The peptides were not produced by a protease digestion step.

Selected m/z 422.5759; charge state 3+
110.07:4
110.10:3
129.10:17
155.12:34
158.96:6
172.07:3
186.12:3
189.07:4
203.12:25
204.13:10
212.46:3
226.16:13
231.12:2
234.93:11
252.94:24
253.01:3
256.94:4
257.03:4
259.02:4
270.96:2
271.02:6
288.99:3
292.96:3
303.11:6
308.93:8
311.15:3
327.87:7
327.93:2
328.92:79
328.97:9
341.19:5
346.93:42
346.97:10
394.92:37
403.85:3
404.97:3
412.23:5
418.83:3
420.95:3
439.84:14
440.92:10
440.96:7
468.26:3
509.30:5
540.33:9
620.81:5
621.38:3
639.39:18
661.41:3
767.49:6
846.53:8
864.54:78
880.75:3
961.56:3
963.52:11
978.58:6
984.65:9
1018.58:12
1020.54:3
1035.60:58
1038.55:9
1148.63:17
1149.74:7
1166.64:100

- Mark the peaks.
  204.13 = y2 +GK; 341.19 = y3 +H; 412.23 = y4 +A; 540.33 = y5 +K; 639.39 = y6 +V; 767.49 = y7 +K; 864.54 = y8 +P; 978.58 = y9 +N; 1035.60 = y10 +G; 1166.64 = y11 +M; 231.12 = b2 +VM; 129.10 = y1-H2O; 186.12 = y2-H2O; 961.56 = y9-NH3; 1018.58 = y10-NH3; 203.12 = a2; 172.07 = int(GN); 189.07 = int(MG); 226.16 = int(PK); 303.11 = int(MGN); 661.41 = int(PKVKAH); 110.07 = imm(H)

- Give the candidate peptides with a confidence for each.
  VMGNPKVKAHGK
Confidence: 0.99